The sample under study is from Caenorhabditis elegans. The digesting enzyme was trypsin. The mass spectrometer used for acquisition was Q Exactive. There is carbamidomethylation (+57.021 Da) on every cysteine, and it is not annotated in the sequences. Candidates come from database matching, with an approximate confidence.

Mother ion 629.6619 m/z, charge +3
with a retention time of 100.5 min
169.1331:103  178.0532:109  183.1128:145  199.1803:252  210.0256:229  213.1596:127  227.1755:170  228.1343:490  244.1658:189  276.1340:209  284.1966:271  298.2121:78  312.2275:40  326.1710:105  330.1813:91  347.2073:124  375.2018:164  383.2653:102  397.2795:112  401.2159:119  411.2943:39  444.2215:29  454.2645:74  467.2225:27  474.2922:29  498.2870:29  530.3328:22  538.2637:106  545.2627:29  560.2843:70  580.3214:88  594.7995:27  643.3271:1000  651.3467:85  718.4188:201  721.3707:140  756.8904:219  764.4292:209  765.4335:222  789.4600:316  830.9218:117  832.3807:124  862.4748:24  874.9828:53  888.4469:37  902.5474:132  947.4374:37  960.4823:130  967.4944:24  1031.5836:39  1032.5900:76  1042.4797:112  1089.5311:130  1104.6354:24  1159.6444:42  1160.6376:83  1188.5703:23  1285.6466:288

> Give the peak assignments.
228.1343 -> b2; 244.1658 -> y2; 276.1340 -> internal-FAG; 326.1710 -> internal-PVE; 347.2073 -> a3; 375.2018 -> b3; 454.2645 -> internal-PVEK; 545.2627 -> y9^2+; 594.7995 -> y10^2+; 643.3271 -> y11^2+; 721.3707 -> y13^2+; 756.8904 -> y14^2+; 832.3807 -> y7; 960.4823 -> y8; 1089.5311 -> y9; 1285.6466 -> y11

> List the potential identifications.
1. LNFAGVPVEKLDECAPK 99%
Likely interfering peptide: LIVTHEAPISSGFGAEIASTVQKR/4 at m/z 628.59, with 227.1755 -> b2; 718.4188 -> y6; 764.4292 -> b7; 789.4600 -> y7; 902.5474 -> y8; 1031.5836 -> y9; 1159.6444 -> y11